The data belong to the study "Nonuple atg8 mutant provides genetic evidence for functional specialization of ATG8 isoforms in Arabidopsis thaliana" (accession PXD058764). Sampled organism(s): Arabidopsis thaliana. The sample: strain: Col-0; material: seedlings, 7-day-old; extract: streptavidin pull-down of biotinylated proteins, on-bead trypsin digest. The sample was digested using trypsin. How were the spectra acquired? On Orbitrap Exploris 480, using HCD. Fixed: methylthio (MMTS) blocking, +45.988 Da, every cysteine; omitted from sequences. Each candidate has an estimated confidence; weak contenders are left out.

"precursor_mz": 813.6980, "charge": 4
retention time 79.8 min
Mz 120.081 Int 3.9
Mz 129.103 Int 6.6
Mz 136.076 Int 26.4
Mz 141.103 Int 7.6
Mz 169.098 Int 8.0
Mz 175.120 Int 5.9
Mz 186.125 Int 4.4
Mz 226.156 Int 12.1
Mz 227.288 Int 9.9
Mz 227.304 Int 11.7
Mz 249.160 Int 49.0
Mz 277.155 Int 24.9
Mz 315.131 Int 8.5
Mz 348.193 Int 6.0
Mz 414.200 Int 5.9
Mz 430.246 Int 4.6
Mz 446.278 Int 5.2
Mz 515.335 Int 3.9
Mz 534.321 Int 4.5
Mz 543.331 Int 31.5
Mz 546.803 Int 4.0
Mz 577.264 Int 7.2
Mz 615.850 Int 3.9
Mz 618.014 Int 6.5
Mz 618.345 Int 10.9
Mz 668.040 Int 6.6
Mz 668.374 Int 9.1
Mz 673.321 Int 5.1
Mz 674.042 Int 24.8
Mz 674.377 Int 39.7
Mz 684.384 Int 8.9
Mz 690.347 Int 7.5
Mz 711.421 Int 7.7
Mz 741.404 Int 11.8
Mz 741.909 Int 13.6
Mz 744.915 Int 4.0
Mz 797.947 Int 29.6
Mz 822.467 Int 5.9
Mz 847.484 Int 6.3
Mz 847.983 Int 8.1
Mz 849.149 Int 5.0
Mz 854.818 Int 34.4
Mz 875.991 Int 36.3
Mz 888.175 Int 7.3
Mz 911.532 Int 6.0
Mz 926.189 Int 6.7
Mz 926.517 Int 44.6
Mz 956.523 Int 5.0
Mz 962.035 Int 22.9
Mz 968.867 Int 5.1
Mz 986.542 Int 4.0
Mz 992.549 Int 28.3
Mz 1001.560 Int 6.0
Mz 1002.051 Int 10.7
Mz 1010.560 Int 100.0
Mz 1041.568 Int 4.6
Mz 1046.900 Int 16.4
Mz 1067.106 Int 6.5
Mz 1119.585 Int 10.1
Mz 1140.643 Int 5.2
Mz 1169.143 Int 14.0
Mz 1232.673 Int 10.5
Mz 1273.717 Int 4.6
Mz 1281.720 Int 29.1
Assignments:
* 120.081 = imm(F)
* 136.076 = imm(Y)
* 141.103 = int. PA-CO
* 169.098 = int. PA
* 175.120 = y1
* 186.125 = int. KG
* 226.156 = int. PK
* 249.160 = a2
* 277.155 = b2
* 315.131 = int. AEN
* 348.193 = b3
* 414.200 = int. AENV
* 430.246 = int. PKGF
* 446.278 = int. KGFL
* 534.321 = y10^2
* 543.331 = int. PKGFL
* 615.850 = y11^2
* 618.014 = y17^3
* 618.345 = y17^3+i
* 673.321 = b6-NH3
* 674.042 = y19^3
* 674.377 = y19^3+i
* 684.384 = y12^2
* 690.347 = b6
* 741.404 = y13^2
* 741.909 = y13^2+i
* 797.947 = y14^2
* 822.467 = y23^3
* 847.484 = y15^2
* 847.983 = y15^2+i
* 854.818 = y24^3
* 875.991 = y16^2
* 911.532 = y9
* 926.517 = y17^2
* 962.035 = y18^2
* 968.867 = y27^3
* 992.549 = y28^3
* 1001.560 = y19-H2O^2
* 1002.051 = y19-NH3^2
* 1010.560 = y19^2
* 1046.900 = y29^3
* 1067.106 = y20^2
* 1119.585 = b10
* 1140.643 = y21^2
* 1169.143 = y22^2
* 1232.673 = b11
* 1281.720 = y24^2
Top hit: IYAENVPKGFLPATGVLNHYRPVAVSPSVR
Certainty: near certain, 99%
Runners-up: none in contention
Chemical formula: C150H235N41O40 | Mass error: +0.4 ppm | Bonds covered: 20 of 29 | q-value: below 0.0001 | Residues the ladder does not order: E4-V6, P22-V29